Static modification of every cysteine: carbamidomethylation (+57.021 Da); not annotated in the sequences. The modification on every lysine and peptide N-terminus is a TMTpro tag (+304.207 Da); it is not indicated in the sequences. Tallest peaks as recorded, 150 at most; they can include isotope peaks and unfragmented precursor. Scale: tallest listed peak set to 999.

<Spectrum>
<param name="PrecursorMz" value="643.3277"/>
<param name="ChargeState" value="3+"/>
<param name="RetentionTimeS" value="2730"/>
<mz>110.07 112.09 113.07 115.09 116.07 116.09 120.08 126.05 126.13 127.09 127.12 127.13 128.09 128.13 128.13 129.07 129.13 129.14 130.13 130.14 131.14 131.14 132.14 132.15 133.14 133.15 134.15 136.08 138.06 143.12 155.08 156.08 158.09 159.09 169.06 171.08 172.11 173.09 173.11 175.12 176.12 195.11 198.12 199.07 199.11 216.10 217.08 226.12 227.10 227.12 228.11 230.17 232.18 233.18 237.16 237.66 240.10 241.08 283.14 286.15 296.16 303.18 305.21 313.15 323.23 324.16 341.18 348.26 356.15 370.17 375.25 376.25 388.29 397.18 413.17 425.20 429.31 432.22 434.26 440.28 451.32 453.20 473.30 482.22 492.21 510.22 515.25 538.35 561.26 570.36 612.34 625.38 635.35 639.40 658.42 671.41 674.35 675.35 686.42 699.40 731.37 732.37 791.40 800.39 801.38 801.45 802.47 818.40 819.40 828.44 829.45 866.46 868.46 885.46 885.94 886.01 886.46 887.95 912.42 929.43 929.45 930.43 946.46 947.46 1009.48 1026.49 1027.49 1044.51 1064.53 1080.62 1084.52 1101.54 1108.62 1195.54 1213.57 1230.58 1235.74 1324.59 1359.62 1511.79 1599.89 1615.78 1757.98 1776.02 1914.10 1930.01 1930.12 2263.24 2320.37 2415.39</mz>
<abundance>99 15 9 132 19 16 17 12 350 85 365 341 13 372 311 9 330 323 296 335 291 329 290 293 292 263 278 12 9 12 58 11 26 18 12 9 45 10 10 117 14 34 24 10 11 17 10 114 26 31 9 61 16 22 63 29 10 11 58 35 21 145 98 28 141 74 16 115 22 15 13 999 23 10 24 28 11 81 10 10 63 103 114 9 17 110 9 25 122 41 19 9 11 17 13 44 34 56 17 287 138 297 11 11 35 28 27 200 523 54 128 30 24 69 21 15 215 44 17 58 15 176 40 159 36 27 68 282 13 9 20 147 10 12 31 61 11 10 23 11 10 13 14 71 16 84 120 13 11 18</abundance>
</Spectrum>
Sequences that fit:
  APPEEGPQSGLEEQR	near certain, 99%
Theoretical neutral mass: 1926.9608 Da | Cleavages seen: 14 of 14 | Protein: Capping protein inhibiting regulator of actin dynamics (Cracd, A0ABK0LCY4) | Species: Rattus norvegicus | Order taken from the database: none
What each peak is: 175.12 -> y_1+ +R | 303.18 -> y_2+ +Q | 432.22 -> y_3+ +E | 561.26 -> y_4+ +E | 674.35 -> y_5+ +L | 731.37 -> y_6+ +G | 818.40 -> y_7+ +S | 946.46 -> y_8+ +Q | 376.25 -> b_1+ +A | 473.30 -> b_2+ +P | 570.36 -> b_3+ +P | 699.40 -> b_4+ +E | 828.44 -> b_5+ +E | 885.46 -> b_6+ +G | 158.09 -> y_1-NH3+ | 286.15 -> y_2-NH3+ | 800.39 -> y_7-H2O+ | 929.43 -> y_8-NH3+ | 1026.49 -> y_9-NH3+ | 348.26 -> a_1+ | 671.41 -> a_4+ | 283.14 -> internal-GPQ | 313.15 -> internal-PQS | 324.16 -> internal-PPE | 356.15 -> internal-PEE | 370.17 -> internal-GPQS | 413.17 -> internal-PEEG | 453.20 -> internal-PPEE | 510.22 -> internal-PPEEG | 112.09 -> R-NH3 immonium | 305.21 -> intact tag | 126.13 -> reporter ion | 127.12 -> reporter ion | 127.13 -> reporter ion | 128.13 -> reporter ion | 128.13 -> reporter ion | 129.13 -> reporter ion | 129.14 -> reporter ion | 130.13 -> reporter ion | 130.14 -> reporter ion | 131.14 -> reporter ion | 131.14 -> reporter ion | 132.14 -> reporter ion | 132.15 -> reporter ion | 133.14 -> reporter ion | 133.15 -> reporter ion | 134.15 -> reporter ion | 176.12 -> y_1+ isotope

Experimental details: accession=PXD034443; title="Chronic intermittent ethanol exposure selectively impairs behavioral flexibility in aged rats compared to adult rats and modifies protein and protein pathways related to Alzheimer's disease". The sample was taken from Rattus norvegicus. The protein sample was treated with trypsin for digestion. Instrument = Q Exactive HF.